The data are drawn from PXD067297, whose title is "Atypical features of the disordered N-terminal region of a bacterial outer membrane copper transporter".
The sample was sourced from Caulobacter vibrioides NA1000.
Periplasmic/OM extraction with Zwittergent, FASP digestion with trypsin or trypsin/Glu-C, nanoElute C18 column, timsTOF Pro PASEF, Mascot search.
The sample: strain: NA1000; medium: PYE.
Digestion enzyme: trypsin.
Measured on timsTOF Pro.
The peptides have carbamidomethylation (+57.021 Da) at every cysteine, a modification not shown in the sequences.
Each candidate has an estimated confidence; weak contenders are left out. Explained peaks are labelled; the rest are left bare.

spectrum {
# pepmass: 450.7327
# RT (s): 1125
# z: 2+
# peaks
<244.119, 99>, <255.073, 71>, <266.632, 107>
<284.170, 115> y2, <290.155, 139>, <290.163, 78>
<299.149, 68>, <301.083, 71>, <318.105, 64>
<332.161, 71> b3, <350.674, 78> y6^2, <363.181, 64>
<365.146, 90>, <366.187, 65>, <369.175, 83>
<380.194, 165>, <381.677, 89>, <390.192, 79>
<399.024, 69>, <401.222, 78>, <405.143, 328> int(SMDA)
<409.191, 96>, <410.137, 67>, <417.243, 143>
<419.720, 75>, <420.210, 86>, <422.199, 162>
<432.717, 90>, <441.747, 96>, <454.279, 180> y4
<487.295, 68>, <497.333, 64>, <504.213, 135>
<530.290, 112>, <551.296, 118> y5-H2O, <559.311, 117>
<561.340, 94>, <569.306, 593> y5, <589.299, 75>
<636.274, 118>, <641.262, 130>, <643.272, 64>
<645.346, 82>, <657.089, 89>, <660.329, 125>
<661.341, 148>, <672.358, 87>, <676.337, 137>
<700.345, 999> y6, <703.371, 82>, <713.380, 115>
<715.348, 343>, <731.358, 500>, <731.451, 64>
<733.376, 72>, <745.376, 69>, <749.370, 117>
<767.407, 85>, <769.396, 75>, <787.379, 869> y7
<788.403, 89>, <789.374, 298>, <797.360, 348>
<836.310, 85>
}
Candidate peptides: {"LSMDAVHK": "98%"}
Modified residues: none | Molecular formula: C38H65N11O12S | Theoretical neutral mass: 899.4535 Da | Share of listed intensity explained: 35% | Bonds covered: 5 of 7 | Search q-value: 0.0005 | Species: Caulobacter vibrioides | Peptide ends: one end was not made by the enzyme